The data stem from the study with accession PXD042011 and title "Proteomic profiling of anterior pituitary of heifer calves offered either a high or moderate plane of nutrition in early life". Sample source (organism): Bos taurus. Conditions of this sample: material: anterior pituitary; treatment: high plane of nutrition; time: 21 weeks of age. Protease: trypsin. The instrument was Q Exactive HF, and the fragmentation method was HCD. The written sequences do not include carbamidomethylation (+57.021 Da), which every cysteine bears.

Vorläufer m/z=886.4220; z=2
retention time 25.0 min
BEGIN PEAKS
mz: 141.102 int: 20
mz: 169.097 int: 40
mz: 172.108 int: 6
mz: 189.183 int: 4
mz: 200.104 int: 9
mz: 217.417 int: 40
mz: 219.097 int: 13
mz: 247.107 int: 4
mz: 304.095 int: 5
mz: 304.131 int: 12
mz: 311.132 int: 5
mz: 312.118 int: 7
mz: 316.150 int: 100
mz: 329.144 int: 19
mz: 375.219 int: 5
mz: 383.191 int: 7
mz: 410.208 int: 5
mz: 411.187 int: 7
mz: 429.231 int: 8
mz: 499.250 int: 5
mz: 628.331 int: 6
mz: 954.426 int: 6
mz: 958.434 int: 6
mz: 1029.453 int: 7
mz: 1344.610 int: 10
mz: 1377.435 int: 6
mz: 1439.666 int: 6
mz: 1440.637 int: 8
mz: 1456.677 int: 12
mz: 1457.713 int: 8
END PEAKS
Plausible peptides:
* QAEVANQETKEDLPAE (prob. 90%)
Theoretical neutral mass: 1770.8272 Da; Precursor mass error: +1.3 ppm; Matched intensity: 70%; Observed mass: 1770.829 Da; Termini: one end was not made by the enzyme
Interpreted peaks: 219.097 -> y2, 316.150 -> y3, 429.231 -> y4, 1344.610 -> y12, 200.104 -> b2, 329.144 -> b3, 499.250 -> b5, 1456.677 -> b13, 311.132 -> b3-H2O, 312.118 -> b3-NH3, 410.208 -> b4-H2O, 411.187 -> b4-NH3, 954.426 -> b9-NH3, 1439.666 -> b13-NH3, 172.108 -> a2, 141.102 -> internal PA-CO, 169.097 -> internal PA